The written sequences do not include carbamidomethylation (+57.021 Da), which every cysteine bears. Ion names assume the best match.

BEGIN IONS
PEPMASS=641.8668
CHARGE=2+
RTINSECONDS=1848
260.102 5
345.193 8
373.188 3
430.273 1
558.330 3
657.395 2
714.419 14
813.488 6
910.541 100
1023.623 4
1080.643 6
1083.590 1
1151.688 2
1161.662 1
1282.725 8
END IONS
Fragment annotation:
y_4: 430.273
y_5 +Q: 558.330
y_6 +V: 657.395
y_7 +G: 714.419
y_8 +V: 813.488
y_9 +P: 910.541
y_10 +L: 1023.623
y_11 +G: 1080.643
y_12 +A: 1151.688
b_3 +MAG: 260.102
b_4 +L: 373.188
a_4: 345.193
precursor: 1282.725
Potential peptides:
- MAGLPVGVQVVGR (confidence 0.99)
Elemental formula: C56H99N17O15S
Error: -2.9 ppm
Matched intensity: 99%
Cleavages seen: 9 of 12
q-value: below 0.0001
Protein's organism: Periconia digitata
Neutral mass: 1281.719 Da
Residues whose order the peaks leave open: V10-R13

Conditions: Species of origin: Periconia digitata. Sample conditions: strain: Y3 (CNCM I-4278); material: mycelium. The protease here was trypsin. MS/MS acquired on timsTOF Pro.